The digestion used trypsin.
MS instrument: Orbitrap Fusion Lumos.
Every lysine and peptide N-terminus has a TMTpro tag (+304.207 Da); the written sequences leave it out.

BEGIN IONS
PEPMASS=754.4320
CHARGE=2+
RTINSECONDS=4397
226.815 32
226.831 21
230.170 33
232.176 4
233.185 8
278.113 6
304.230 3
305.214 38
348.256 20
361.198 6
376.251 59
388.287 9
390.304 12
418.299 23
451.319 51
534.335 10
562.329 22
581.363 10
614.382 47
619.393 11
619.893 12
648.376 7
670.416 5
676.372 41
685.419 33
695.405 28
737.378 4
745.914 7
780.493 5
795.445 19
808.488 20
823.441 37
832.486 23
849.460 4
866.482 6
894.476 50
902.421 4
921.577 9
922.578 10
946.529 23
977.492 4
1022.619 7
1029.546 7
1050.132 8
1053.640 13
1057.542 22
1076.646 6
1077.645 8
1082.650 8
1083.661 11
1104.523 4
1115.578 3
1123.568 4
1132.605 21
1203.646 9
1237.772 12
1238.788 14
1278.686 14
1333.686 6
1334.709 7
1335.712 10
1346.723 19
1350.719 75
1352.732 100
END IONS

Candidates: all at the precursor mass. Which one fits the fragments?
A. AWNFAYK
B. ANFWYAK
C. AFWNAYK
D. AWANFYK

AWNFAYK, choice A.

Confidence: confident
Annotated peaks: {"376.251": "b1", "451.319": "y1", "894.476": "b5", "614.382": "y2", "676.372": "b3", "305.214": "intact tag", "823.441": "b4", "685.419": "y3", "946.529": "y5", "832.486": "y4", "1057.542": "b6", "562.329": "b2", "1132.605": "y6", "348.256": "a1", "795.445": "a4", "534.335": "a2", "648.376": "a3", "745.914": "p-NH3^2+", "1029.546": "a6", "866.482": "a5", "1115.578": "y6-NH3"}
Likely co-fragmented peptide: IYNILTPEQKK, charge 3, m/z 753.80; its peaks: b2 581.363, b3 695.405, b4 808.488, b5 921.577, b6 1022.619, y5 1237.772